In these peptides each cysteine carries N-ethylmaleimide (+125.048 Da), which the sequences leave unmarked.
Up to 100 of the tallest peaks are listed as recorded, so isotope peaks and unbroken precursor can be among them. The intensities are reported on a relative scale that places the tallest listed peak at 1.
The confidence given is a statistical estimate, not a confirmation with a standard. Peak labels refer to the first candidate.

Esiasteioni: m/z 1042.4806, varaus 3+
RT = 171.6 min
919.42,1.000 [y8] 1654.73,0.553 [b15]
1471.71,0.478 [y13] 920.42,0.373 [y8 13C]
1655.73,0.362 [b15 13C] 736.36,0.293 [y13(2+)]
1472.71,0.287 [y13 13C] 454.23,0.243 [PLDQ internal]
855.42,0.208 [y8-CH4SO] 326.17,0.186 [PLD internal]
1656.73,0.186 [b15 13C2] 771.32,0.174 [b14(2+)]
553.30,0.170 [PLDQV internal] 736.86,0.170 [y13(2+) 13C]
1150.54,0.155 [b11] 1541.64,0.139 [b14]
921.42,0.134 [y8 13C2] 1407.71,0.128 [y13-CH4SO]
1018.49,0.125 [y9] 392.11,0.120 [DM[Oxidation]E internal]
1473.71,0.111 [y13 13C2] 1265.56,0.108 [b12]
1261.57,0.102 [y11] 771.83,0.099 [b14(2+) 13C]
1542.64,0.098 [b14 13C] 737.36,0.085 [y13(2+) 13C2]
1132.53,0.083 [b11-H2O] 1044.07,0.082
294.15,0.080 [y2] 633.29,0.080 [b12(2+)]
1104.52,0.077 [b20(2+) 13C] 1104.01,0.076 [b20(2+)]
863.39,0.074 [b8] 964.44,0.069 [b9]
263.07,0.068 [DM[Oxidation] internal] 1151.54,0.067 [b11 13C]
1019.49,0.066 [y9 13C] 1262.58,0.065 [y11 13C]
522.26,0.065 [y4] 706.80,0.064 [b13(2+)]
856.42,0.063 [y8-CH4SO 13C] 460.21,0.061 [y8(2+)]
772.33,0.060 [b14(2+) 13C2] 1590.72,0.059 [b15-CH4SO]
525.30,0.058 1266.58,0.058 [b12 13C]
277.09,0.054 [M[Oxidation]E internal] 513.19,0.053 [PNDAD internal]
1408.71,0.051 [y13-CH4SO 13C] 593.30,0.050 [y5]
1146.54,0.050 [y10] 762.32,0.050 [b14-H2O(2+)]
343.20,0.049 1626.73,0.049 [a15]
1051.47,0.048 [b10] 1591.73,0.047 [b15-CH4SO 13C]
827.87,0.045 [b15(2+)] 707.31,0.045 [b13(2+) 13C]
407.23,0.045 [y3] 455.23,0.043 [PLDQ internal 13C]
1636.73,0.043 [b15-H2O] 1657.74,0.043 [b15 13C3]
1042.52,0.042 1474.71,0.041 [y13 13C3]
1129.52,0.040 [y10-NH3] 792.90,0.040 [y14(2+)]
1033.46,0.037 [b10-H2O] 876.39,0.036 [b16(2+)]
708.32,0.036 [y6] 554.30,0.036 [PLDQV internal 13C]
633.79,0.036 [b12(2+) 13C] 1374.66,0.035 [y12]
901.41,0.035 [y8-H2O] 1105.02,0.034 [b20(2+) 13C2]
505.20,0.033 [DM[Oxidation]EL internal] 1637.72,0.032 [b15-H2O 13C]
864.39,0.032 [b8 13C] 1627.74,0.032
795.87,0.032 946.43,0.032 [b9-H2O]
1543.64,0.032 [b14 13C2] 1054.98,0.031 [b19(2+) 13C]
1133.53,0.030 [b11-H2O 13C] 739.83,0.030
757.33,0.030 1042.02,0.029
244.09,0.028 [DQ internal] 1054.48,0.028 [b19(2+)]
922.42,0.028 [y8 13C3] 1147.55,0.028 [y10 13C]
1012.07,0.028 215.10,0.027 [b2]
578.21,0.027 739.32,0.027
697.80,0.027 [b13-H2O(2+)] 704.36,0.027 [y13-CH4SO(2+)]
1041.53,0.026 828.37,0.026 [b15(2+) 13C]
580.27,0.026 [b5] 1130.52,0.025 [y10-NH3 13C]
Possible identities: {"DVLDHGPETSVDM[Oxidation]ELPLDQVPNDADIM[Oxidation]K": "99%"}
Calculated monoisotopic mass: 3124.4217 Da
Matched intensity: 95%
Bond coverage: 20 of 27
Precursor neutral mass: 3124.420 Da

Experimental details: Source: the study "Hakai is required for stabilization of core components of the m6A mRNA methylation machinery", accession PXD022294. The sample originates from Drosophila melanogaster. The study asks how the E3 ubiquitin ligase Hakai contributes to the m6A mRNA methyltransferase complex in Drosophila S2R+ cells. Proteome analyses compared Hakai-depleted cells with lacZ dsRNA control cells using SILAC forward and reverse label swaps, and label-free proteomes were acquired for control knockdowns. Sample conditions: strain: S2R+; material: cells; genotype: control knockdown (lacZ dsRNA). Proteins were proteolysed with trypsin. Fragmentation: HCD; instrument: Q Exactive Plus.